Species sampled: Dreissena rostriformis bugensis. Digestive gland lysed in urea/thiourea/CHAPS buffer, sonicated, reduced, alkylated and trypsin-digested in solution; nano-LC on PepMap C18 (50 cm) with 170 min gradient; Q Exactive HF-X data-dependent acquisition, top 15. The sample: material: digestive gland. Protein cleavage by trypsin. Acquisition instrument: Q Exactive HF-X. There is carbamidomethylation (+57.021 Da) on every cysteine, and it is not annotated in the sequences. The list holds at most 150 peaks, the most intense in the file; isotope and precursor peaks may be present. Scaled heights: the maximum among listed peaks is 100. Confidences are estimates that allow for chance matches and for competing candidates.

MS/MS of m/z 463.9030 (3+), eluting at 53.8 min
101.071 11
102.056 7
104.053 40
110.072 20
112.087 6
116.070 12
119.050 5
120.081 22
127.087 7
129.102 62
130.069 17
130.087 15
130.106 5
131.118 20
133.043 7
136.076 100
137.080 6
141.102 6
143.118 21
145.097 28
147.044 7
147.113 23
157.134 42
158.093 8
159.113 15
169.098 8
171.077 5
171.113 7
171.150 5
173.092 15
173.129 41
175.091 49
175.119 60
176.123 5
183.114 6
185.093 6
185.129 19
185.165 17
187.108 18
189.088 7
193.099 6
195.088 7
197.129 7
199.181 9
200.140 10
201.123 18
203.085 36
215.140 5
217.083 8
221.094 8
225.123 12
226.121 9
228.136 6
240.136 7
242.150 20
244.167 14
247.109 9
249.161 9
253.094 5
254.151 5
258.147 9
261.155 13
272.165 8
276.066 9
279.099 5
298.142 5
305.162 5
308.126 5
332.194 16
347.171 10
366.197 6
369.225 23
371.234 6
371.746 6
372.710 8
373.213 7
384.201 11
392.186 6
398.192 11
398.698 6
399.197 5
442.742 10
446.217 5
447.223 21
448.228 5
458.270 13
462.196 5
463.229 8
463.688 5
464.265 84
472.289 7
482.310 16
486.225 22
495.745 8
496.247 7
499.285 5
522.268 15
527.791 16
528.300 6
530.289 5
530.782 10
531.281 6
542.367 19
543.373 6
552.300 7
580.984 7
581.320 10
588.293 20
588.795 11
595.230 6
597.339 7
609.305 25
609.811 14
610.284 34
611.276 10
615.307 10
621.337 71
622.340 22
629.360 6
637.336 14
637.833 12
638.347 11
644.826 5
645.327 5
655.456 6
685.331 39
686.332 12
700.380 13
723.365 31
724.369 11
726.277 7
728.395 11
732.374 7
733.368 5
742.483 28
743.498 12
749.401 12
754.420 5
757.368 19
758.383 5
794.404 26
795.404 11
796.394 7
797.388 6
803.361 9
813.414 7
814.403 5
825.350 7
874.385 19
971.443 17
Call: TANIVCLRN(deam)GDR 0.35
Fragment assignments:
175.119 → y1+
347.171 → y3+
462.196 → y4+
366.197 → y6++
446.217 → y7++
495.745 → y8++
609.305 → y10++
644.826 → y11++
173.092 → b2+
499.285 → b5+
522.268 → b9++
158.093 → y1-NH3+
874.385 → y7-NH3+
145.097 → a2+
112.087 → imm. R-NH3
133.043 → imm. C(cam)
176.123 → y1+ iso1
496.247 → y8++ iso1
609.811 → y10++ iso1
645.327 → y11++ iso1